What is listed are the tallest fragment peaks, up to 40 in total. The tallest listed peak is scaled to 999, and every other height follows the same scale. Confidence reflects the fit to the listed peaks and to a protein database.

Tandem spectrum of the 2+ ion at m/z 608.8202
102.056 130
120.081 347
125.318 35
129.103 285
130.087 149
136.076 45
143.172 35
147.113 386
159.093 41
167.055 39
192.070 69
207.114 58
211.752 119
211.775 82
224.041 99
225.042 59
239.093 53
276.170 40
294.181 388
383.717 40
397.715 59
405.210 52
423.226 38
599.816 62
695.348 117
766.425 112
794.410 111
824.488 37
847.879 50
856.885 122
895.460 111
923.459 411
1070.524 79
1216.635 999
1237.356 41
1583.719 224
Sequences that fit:
* (-17.03)-QLREANVEFK (confidence 90%)
Modifications: cyclisation to pyroglutamate on the N-terminus | Elemental formula: C54H85N15O17 | Monoisotopic mass: 1215.6248 Da | Share of listed intensity explained: 77% | Backbone bonds with an ion: 4 of 9 | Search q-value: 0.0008 | Protein match: Large ribosomal subunit protein uL10 (rplJ, P42923) | Position in protein: 44-53 | Residues the ladder does not order: Q1-N6
Peak identities: 147.113 is y1 | 294.181 is y2 | 423.226 is y3 | 695.348 is b6 | 794.410 is b7 | 397.715 is b7²⁺ | 923.459 is b8 | 1070.524 is b9 | 129.103 is y1-H2O | 130.087 is y1-NH3 | 276.170 is y2-H2O | 405.210 is y3-H2O | 207.114 is b2-H2O | 766.425 is a7 | 895.460 is a8 | 599.816 is p-H2O²⁺ | 1216.635 is p | 102.056 is imm(E) | 120.081 is imm(F)

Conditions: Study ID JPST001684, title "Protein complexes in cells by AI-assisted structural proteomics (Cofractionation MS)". Biological source: Bacillus subtilis subsp. subtilis str. 168. Protease: trypsin. The instrument used was Q Exactive.